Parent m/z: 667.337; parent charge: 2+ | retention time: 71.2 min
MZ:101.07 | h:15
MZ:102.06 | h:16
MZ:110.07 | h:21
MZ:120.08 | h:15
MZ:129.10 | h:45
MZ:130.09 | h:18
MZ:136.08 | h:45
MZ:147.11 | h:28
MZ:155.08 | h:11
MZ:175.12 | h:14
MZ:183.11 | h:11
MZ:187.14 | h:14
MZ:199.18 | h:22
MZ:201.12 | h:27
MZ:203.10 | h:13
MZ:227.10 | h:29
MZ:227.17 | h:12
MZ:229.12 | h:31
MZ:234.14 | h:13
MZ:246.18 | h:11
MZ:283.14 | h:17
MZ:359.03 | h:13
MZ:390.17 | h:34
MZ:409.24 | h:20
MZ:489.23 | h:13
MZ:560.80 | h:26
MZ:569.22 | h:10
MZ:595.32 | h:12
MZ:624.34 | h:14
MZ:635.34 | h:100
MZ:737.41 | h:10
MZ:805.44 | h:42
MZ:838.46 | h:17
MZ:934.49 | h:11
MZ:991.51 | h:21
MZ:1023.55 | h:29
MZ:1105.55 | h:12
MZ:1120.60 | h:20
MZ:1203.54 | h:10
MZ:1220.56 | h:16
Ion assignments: 102.06 imm E; 129.10 y1-H2O; 130.09 y1-NH3; 136.08 imm Y; 147.11 y1; 201.12 a2; 227.10 int PE; 229.12 b2; 246.18 y2; 390.17 int PEY; 409.24 y3; 489.23 int PEYV; 569.22 b6-NH3; 635.34 y5; 805.44 y7; 934.49 y8; 991.51 y9; 1105.55 y10; 1203.54 y11-NH3
ID: IDNGEGLPEYVK, probability 0.99
Molecular formula: C59H92N14O21
Calculated monoisotopic mass: 1332.6561 Da
Bonds covered: 8 of 11

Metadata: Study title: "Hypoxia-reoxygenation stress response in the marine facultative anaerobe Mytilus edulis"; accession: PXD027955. Sample origin: Mytilus edulis. Conditions of this sample: material: digestive gland mitochondria; extract: phosphoprotein enrichment; treatment: normoxic control. enzyme=trypsin. Data were collected on Q Exactive.